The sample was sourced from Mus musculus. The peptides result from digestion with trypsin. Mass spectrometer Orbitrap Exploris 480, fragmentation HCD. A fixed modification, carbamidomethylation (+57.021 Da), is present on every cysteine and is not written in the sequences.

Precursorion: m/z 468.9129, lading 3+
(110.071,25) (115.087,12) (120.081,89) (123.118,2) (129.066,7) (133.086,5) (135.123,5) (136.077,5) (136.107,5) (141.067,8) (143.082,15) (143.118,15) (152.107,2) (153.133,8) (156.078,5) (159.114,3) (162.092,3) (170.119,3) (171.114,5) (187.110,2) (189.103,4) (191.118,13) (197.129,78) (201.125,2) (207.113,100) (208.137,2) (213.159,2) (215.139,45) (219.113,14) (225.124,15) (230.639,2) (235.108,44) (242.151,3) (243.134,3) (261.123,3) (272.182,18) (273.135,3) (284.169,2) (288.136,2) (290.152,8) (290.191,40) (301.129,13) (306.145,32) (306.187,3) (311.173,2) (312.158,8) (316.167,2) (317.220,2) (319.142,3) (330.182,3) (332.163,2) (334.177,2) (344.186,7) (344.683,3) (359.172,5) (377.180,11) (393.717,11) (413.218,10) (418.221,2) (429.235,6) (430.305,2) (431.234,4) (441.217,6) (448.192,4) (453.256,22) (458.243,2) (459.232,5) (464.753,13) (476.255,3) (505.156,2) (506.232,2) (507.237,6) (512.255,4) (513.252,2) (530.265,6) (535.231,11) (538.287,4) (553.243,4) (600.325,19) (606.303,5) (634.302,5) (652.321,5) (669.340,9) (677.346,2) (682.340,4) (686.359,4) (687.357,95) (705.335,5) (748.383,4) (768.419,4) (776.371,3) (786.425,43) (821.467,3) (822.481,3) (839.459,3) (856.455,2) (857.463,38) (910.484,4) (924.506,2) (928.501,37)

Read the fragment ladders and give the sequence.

Precursor record: m/z 468.9129 | charge 3+ | neutral mass 1403.717 Da.

y series | from C-terminus | start H2O + H+ (19.018):
y1 153.133: +134.115 = K(+6.02)
y2 290.191: +137.058 = H
y3 453.256: +163.065 = Y
y4 600.325: +147.069 = F
y5 687.357: +87.032 = S
y6 786.425: +99.068 = V
y7 857.463: +71.038 = A
y8 928.501: +71.038 = A
The gap from the last y ion to the whole peptide (MH+) is 476.22, which corresponds to a gap (residues unknown)

These singly charged ions give only part of the sequence: <476.22>AAVSFYHK[Label:13C(6)].

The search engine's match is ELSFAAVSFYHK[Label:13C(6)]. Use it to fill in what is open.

ELSF accounts for the 476.22 gap (calc. 476.227).
Peptide mass: 1403.718 Da (calculated).

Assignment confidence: confident, 99%
Explained peaks: 110.071 (Imm-H); 115.087 (internal-AA-CO); 120.081 (Imm-F); 135.123 (y1-H2O); 136.077 (Imm-Y); 136.107 (y1-NH3); 143.082 (internal-AA); 143.118 (internal-AV-CO); 153.133 (y1); 159.114 (internal-VS-CO); 171.114 (internal-AV); 187.110 (internal-VS); 191.118 (internal-FA-CO); 201.125 (internal-LS); 207.113 (internal-SF-CO); 215.139 (a2); 219.113 (internal-FA); 225.124 (b2-H2O); 235.108 (internal-SF); 242.151 (internal-AAV); 243.134 (b2); 272.182 (y2-H2O); 273.135 (internal-YH-CO); 288.136 (internal-SFA-H2O); 290.152 (internal-FAA); 290.191 (y2); 301.129 (internal-YH); 306.145 (internal-SFA); 312.158 (b3-H2O); 316.167 (internal-VSF-H2O); 334.177 (internal-VSF); 344.186 (y5^2+); 377.180 (internal-SFAA); 393.717 (y6^2+); 429.235 (y7^2+); 453.256 (y3); 464.753 (y8^2+); 530.265 (b5-H2O); 535.231 (internal-SFYH); 538.287 (y9^2+); 600.325 (y4); 669.340 (y5-H2O); 687.357 (y5); 768.419 (y6-H2O); 786.425 (y6); 839.459 (y7-H2O); 857.463 (y7); 910.484 (y8-H2O); 928.501 (y8)